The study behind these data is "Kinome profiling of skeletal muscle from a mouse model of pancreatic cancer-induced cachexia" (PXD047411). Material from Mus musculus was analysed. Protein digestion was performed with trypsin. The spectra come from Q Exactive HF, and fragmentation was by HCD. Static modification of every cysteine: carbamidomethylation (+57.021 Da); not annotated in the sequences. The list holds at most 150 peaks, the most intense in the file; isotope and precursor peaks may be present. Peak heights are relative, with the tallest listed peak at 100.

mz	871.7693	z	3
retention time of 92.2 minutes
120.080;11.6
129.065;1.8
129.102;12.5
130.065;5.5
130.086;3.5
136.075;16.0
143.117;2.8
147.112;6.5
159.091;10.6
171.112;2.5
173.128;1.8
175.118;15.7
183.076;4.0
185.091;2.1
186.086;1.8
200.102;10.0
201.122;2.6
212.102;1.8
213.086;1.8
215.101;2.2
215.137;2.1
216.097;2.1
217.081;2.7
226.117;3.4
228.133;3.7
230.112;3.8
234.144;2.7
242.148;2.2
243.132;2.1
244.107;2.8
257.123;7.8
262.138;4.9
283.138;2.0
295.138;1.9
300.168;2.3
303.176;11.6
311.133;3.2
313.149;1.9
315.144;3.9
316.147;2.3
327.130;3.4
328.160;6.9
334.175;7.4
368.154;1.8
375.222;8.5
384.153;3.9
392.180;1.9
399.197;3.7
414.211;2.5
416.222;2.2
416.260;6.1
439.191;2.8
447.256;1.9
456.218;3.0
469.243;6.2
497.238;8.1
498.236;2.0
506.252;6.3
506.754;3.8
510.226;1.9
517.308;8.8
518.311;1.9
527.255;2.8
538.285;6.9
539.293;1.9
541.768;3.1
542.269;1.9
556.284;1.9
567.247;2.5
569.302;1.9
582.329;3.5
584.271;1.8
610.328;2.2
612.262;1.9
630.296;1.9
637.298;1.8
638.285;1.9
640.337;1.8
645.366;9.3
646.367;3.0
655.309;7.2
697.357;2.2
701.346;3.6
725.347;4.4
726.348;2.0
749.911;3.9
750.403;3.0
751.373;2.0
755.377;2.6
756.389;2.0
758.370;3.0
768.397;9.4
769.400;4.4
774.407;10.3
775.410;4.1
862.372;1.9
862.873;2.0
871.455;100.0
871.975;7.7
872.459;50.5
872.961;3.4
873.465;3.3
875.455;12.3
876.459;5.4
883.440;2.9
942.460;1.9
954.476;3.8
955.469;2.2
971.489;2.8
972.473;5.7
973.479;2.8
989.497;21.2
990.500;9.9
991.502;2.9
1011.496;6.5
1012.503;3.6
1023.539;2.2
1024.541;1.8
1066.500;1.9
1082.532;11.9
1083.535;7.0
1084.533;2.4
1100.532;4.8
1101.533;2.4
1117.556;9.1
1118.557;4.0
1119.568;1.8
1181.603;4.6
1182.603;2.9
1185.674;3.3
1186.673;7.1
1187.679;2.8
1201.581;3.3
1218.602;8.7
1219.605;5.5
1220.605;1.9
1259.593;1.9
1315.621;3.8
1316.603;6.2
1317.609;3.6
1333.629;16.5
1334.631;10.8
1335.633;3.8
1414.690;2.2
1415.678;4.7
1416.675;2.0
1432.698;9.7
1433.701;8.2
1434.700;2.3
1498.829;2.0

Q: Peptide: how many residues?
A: Length: 25 residues.

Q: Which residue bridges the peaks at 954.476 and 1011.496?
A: A difference of 57.020 is observed; it matches glycine (G), residue mass 57.021.

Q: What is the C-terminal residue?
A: R (arginine).

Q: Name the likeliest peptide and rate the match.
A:
#1 AQGAAQGAIWGAVVDTQNTEQTLQR (0.99)

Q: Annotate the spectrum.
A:
129.065  internal GA
143.117  internal AV-CO
159.091  imm(W)
171.112  internal AV
175.118  y1
183.076  b2-NH3
186.086  internal QG
200.102  b2
212.102  internal TQ-H2O
215.101  internal VD
215.137  internal TL
216.097  internal NT
217.081  internal DT
228.133  internal GAV
230.112  internal TQ
242.148  internal LQ
244.107  internal WG
257.123  b3
300.168  a4
303.176  y2
311.133  b4-NH3
315.144  internal WGA
316.147  internal VDT
328.160  b4
399.197  b5
414.211  internal WGAV
416.260  y3
510.226  b6-NH3
517.308  y4
518.311  y4 iso1
527.255  b6
556.284  a7
567.247  b7-NH3
584.271  b7
637.298  b8-H2O
638.285  b8-NH3
645.366  y5
646.367  y5 iso1
655.309  b8
751.373  b9-NH3
768.397  b9
769.400  b9 iso1
774.407  y6
775.410  y6 iso1
875.455  y7
876.459  y7 iso1
954.476  b10
971.489  y8-H2O
972.473  y8-NH3
973.479  y8-NH3 iso1
989.497  y8
990.500  y8 iso1
991.502  y8 iso2
1011.496  b11
1012.503  b11 iso1
1082.532  b12
1083.535  b12 iso1
1084.533  b12 iso2
1100.532  y9-NH3
1101.533  y9-NH3 iso1
1117.556  y9
1118.557  y9 iso1
1119.568  y9 iso2
1181.603  b13
1182.603  b13 iso1
1201.581  y10-NH3
1218.602  y10
1219.605  y10 iso1
1220.605  y10 iso2
1315.621  y11-H2O
1316.603  y11-NH3
1317.609  y11-NH3 iso1
1333.629  y11
1334.631  y11 iso1
1335.633  y11 iso2
1414.690  y12-H2O
1415.678  y12-NH3
1416.675  y12-NH3 iso1
1432.698  y12
1433.701  y12 iso1
1434.700  y12 iso2

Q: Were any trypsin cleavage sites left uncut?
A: None were missed.

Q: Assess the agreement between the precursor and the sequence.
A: By calculation the m/z is 871.7720, which means an error of -3.1 ppm.